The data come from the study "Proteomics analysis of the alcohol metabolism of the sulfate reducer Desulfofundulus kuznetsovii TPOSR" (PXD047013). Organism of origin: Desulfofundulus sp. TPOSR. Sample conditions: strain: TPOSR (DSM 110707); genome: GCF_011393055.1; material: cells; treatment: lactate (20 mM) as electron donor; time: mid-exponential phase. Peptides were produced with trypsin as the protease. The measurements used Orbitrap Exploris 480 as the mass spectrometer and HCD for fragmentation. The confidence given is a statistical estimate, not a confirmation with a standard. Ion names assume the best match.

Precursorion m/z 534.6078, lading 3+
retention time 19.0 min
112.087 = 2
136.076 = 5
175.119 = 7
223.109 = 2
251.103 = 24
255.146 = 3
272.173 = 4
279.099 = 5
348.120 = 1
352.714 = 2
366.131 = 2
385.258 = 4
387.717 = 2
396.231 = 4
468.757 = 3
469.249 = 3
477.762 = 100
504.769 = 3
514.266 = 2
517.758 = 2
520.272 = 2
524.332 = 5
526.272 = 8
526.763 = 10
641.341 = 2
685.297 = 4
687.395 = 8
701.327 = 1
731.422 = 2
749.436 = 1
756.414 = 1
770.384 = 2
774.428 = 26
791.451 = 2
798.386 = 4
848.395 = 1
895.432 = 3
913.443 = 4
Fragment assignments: 112.087 R-NH3 immonium; 175.119 y1; 641.341 y5; 701.327 b6; 848.395 b7
Leading candidate: LNRDSDFLTEHVR
Assignment confidence: very likely, 90%
Precursor mass error: +3.6 ppm
Explained intensity: 5%
Backbone bonds with an ion: 4 of 12
Precursor neutral mass: 1600.802 Da
Order taken from the database: L1-D6, T9-V12
Likely interfering peptide: DYSYRLPR/2 at m/z 535.28, with 272.173 y2; 279.099 b2; 366.131 b3; 385.258 y3; 685.297 b5; 791.451 y6; 895.432 b7